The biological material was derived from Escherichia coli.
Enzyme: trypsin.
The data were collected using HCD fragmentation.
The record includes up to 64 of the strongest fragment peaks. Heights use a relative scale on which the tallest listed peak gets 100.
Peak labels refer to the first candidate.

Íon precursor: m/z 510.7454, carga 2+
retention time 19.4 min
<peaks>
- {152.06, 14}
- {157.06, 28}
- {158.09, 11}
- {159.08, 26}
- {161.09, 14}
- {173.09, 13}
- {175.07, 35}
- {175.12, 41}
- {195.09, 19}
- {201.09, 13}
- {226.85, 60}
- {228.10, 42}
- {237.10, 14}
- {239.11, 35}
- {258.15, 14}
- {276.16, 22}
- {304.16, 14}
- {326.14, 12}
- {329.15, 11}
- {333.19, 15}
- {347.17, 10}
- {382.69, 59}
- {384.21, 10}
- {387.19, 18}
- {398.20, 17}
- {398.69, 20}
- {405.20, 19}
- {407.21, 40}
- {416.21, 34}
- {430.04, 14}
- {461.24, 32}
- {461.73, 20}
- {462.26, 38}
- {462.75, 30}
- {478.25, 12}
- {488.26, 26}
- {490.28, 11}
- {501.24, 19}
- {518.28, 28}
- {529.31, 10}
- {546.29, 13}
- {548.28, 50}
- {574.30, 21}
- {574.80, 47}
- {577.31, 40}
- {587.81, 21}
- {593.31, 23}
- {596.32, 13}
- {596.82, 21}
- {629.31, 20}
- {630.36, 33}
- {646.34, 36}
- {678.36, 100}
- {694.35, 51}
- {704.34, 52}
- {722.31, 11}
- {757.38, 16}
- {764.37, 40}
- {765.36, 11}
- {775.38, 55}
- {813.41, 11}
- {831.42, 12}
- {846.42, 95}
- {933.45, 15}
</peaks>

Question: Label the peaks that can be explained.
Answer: 276.16 is y2, 405.20 is y3, 518.28 is y4, 646.34 is y5, 775.38 is y6, 846.42 is y7, 933.45 is y8, 175.07 is b2, 258.15 is y2-H2O, 387.19 is y3-H2O, 629.31 is y5-NH3, 757.38 is y6-H2O, 157.06 is b2-H2O, 228.10 is b3-H2O, 329.15 is internal-AEQ

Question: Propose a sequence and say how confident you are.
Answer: SSAEQLEEK
Probability: 99%
Probable second peptide in the scan: TSHTSIM(+15.99)AR, charge 2, m/z 510.25; its peaks: 175.12 is y1, 326.14 is b3, 593.31 is y5, 694.35 is y6, 831.42 is y7